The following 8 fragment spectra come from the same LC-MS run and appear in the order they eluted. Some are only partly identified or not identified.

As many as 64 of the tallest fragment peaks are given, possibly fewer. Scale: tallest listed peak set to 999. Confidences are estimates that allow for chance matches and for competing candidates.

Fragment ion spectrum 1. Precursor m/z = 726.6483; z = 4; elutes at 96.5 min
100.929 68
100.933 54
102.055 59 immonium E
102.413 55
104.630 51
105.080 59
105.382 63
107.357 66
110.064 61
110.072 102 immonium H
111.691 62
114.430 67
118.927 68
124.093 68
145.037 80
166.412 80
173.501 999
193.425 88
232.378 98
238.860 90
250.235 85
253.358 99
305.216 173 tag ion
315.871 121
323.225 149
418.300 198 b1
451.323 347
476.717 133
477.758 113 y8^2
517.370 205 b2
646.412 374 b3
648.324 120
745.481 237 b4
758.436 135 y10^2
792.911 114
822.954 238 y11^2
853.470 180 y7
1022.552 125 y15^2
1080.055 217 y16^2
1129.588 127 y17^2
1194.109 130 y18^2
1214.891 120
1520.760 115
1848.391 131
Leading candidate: [+304.2071]-LVEVN[+0.9840]GENVEK[+304.2071]ETHQQVVSR
Conf.: 0.80

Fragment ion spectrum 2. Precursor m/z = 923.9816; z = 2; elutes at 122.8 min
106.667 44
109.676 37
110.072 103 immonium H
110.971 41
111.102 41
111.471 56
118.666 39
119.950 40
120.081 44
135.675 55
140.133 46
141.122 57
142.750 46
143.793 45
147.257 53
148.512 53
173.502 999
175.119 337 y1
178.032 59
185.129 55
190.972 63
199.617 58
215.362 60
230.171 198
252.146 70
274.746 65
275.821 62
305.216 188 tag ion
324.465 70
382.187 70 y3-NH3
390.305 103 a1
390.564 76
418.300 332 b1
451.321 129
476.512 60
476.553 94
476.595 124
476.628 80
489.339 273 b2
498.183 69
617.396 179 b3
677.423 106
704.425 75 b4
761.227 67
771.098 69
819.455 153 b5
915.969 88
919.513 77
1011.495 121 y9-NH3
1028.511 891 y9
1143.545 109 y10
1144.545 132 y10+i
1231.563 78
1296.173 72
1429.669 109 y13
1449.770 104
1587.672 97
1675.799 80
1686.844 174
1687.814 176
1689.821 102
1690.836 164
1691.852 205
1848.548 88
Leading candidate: [+304.2071]-LAQSN[+0.9840]GWGVMVSHR
Conf.: 0.75

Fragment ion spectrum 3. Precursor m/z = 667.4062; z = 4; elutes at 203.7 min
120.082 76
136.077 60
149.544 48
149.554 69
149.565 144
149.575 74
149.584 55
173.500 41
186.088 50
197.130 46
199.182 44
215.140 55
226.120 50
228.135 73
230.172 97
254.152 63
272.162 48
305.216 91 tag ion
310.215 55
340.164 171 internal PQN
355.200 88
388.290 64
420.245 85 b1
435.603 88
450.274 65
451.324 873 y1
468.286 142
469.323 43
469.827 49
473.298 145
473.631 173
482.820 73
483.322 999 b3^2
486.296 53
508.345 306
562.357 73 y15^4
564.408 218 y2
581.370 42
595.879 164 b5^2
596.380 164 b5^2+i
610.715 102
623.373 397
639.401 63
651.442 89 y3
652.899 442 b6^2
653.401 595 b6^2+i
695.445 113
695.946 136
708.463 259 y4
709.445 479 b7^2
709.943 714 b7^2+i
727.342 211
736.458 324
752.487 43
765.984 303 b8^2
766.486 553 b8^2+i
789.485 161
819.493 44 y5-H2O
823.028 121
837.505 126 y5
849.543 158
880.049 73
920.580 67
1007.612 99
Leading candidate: [+304.2071]-DLK[+304.2071]PQNLLINAEGSIK[+304.2071] with an M+1 precursor
Conf.: 0.85
Also possible: [+304.2071]-DLK[+304.2071]PQNLLIN[+0.9840]AEGSIK[+304.2071], probability 0.15
The extra dalton could be deamidation or an isotope peak.
Species: Mus musculus

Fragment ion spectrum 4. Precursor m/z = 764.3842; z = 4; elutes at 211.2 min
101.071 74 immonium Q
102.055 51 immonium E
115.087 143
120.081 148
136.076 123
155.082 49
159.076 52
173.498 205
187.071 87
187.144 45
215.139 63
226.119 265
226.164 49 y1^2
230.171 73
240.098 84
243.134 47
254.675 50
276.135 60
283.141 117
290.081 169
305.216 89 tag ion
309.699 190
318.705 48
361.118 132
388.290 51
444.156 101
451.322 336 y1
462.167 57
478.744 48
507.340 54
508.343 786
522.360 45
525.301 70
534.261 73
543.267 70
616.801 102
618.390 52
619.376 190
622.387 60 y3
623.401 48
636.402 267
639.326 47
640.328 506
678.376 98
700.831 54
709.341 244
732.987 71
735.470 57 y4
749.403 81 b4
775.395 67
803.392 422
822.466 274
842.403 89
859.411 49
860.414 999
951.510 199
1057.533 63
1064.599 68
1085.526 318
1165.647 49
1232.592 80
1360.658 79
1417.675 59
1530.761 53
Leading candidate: [+304.2071]-IESDAQEPAEPEDDLDIM[+15.9949]LGNK[+304.2071] with an M+1 precursor
Conf.: 0.55

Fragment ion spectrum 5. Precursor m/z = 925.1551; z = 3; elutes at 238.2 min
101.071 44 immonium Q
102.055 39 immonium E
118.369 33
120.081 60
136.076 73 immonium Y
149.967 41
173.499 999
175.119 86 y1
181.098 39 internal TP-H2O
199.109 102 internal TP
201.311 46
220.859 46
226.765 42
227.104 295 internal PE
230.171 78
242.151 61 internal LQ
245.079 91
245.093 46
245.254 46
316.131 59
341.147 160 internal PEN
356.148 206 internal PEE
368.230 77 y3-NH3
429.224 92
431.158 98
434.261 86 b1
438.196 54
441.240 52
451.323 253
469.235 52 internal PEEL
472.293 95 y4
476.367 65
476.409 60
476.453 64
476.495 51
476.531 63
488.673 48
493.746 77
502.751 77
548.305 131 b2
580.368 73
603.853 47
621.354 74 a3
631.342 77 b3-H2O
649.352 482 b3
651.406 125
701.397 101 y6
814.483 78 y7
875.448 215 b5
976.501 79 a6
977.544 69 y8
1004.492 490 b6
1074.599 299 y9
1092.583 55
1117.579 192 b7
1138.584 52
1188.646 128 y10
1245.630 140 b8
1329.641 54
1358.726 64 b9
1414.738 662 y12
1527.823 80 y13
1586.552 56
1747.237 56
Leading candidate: [+304.2071]-ENTPEELQLPENPYLQTSPLR with an M+1 precursor
Conf.: 0.99
Species: Mus musculus

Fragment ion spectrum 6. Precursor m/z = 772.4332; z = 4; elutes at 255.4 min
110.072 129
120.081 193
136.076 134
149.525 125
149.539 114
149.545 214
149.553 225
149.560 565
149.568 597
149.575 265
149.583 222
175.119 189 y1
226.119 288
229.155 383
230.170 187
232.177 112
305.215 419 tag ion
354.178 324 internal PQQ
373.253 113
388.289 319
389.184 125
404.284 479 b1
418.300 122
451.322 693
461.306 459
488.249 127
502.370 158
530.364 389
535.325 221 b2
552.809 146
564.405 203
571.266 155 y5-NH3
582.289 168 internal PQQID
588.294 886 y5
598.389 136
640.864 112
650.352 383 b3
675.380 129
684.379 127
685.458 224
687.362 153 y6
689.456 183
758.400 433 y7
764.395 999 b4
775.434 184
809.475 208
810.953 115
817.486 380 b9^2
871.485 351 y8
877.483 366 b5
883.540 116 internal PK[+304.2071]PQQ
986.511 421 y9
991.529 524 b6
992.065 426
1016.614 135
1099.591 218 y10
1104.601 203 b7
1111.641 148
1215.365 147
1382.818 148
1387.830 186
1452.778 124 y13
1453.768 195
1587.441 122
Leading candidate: [+304.2071]-VMDNLNLPK[+304.2071]PQQIDIAVPANMR with an M+1 precursor
Conf.: 0.75
Also possible: [+304.2071]-VMDNLNLPK[+304.2071]PQQ[+0.9840]IDIAVPANMR, probability 0.10; [+304.2071]-VMDNLNLPK[+304.2071]PQ[+0.9840]QIDIAVPANMR, probability 0.10
The extra dalton could be deamidation or an isotope peak.
Species: Mus musculus

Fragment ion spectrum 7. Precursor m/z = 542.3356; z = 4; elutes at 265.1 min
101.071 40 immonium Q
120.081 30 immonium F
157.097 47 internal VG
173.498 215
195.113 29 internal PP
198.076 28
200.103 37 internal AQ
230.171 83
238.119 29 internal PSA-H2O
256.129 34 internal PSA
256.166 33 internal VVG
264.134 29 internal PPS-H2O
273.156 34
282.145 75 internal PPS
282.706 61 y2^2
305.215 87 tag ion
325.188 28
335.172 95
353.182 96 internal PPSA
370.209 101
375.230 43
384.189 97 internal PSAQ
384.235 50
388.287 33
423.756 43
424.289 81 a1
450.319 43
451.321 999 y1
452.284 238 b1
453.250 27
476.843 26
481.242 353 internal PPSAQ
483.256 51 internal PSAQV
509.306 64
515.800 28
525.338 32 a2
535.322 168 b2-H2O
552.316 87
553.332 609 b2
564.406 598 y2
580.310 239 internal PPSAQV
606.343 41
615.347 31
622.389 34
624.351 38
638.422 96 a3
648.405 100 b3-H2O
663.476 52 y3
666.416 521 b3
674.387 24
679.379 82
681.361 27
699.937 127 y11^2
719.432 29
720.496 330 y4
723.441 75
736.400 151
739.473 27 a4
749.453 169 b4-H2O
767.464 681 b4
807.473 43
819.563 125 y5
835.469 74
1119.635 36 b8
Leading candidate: [+304.2071]-FTITPPSAQVVGVLK[+304.2071] with an M+1 precursor
Conf.: 0.99
Species: Mus musculus

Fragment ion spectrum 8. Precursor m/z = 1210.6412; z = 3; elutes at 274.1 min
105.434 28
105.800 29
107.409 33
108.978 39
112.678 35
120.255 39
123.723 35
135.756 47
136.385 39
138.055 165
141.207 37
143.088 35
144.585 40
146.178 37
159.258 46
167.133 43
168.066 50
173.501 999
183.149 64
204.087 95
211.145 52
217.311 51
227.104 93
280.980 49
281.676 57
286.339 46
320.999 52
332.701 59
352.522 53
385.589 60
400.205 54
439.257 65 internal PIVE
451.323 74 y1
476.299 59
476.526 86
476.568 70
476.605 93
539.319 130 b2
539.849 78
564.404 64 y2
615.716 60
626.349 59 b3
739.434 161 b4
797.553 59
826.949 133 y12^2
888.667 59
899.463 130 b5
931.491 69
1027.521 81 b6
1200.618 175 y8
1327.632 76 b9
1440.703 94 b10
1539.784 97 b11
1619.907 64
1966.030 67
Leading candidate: [+304.2071]-YASIC[+57.0215]QQN[+0.9840]GIVPIVEPEILPDGDHDLK[+304.2071]
Conf.: 0.80
Also possible: [+304.2071]-YASIC[+57.0215]QQ[+0.9840]NGIVPIVEPEILPDGDHDLK[+304.2071], probability 0.05
Positional isomers that this scan does not fully resolve.

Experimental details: The analysed material came from Mus musculus. Protease for the digest: trypsin. The measurements used Orbitrap Fusion as the mass spectrometer and HCD for fragmentation.